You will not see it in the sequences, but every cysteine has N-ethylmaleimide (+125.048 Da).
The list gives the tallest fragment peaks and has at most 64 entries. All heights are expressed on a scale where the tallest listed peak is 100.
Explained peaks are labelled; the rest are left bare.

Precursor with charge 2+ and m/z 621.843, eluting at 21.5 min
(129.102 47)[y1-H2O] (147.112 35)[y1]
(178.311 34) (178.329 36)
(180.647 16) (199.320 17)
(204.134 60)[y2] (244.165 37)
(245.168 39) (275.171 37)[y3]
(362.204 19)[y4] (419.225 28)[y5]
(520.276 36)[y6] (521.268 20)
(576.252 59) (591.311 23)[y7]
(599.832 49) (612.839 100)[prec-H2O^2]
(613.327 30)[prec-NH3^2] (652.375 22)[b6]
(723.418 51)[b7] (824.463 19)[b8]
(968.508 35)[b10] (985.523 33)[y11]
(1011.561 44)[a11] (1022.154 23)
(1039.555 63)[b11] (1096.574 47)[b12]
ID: RTPSPLATGSAGK
Assignment confidence: 99%
Theoretical neutral mass: 1241.6728 Da
Bond coverage: 8 of 12
Protein match: UPF0183 domain protein (FGENESH: predicted gene_11.257, A0A0K3CN54)
Position in protein: 356-368
Neutral mass: 1241.671 Da

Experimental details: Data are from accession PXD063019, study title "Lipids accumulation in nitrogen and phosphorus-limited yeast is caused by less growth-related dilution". The study covers Yarrowia lipolytica and Rhodotorula toruloides. Protein cleavage by trypsin. Fragmentation method: HCD.